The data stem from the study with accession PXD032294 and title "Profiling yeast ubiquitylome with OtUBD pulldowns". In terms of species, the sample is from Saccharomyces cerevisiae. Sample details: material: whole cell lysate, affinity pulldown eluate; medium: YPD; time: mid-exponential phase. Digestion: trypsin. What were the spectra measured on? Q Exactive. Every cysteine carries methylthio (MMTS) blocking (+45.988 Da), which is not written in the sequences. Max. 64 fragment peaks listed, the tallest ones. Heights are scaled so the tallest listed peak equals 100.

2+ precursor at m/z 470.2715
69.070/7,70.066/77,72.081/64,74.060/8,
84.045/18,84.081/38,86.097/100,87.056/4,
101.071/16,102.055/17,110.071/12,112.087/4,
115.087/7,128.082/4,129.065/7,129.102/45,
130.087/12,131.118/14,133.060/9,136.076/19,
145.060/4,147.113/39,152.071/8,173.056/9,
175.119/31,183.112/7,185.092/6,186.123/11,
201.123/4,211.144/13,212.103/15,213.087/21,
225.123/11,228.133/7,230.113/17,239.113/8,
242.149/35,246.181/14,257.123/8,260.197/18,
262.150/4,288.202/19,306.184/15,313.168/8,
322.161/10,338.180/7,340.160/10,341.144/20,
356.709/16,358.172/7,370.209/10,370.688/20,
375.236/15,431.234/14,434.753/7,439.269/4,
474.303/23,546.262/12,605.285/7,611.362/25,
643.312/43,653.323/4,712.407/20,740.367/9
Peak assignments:
* 175.119 = y1 +R
* 262.150 = y2 +S
* 375.236 = y3 +L
* 474.303 = y4 +V
* 611.362 = y5 +H
* 306.184 = y5 2+
* 712.407 = y6 +T
* 356.709 = y6 2+
* 434.753 = y8 2+ +GV
* 129.065 = b2 +AG
* 228.133 = b3 +V
* 101.071 = a2
* 338.180 = internal VTH
* 72.081 = imm V
* 74.060 = imm T
* 86.097 = imm L/I
* 110.071 = imm H
* 112.087 = imm R-NH3
Candidates, best first: {"AGVTHVLSR": 0.99}
Modifications: none
Explained intensity: 35%
Backbone bonds with an ion: 8 of 8
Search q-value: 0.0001
Species: Saccharomyces cerevisiae
Measured neutral mass: 938.528 Da